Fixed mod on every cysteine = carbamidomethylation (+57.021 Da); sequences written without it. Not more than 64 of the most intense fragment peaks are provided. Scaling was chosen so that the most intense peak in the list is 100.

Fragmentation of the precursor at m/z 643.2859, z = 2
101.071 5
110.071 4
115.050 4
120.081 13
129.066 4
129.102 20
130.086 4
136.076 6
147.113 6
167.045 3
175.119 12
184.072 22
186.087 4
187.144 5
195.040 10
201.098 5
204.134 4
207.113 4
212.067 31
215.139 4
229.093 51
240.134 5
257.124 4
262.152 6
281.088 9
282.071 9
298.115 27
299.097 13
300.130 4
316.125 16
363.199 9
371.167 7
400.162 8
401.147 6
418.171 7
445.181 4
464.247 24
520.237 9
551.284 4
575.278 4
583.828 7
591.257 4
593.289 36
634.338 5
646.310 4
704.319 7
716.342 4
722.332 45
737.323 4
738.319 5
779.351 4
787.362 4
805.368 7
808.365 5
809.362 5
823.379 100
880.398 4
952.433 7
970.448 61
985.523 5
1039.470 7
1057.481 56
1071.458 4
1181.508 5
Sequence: NNSFTEETTSR
Assignment confidence: 99%
PTMs: none | Elemental formula: C51H80N16O23 | Protein match: Putative aminopeptidase n (TGGT1_224460, S7UWT6) | Protein positions: 406-416 | Organism: Toxoplasma gondii
Fragment annotation: 120.081 (F immonium); 175.119 (y1); 201.098 (a2); 212.067 (b2-NH3); 229.093 (b2); 262.152 (y2); 298.115 (b3-H2O); 299.097 (b3-NH3); 316.125 (b3); 363.199 (y3); 445.181 (b4-H2O); 464.247 (y4); 520.237 (y9-H2O(2+)); 575.278 (y5-H2O); 593.289 (y5); 704.319 (y6-H2O); 722.332 (y6); 805.368 (y7-H2O); 823.379 (y7); 952.433 (y8-H2O); 970.448 (y8); 1039.470 (y9-H2O); 1057.481 (y9)

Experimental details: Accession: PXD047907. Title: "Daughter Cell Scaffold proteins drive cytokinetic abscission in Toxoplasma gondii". Taxon: Toxoplasma gondii GT1. The digest was prepared with trypsin. Measurements were performed with Q Exactive as the instrument.